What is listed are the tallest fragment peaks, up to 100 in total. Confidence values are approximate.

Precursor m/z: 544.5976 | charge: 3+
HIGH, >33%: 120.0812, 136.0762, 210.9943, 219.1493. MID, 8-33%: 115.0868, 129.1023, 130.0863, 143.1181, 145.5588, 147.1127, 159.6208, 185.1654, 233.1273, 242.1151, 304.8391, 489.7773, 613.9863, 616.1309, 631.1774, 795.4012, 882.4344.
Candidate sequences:
- FVENPYSPGSLMYK - 60%
- other - 40%
Precursor neutral mass: 1630.771 Da
Marked peaks: 147.1127 -> y(1), 795.4012 -> y(7), 882.4344 -> y(8), 129.1023 -> y(1)-H2O, 130.0863 -> y(1)-NH3, 219.1493 -> a(2), 242.1151 -> int SPG, 120.0812 -> F immonium, 136.0762 -> Y immonium

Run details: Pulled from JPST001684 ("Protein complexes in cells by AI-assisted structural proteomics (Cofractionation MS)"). Material from Bacillus subtilis subsp. subtilis str. 168 was analysed. Sample conditions: strain: 168. Protease for the digest: trypsin. Instrument of acquisition: Q Exactive.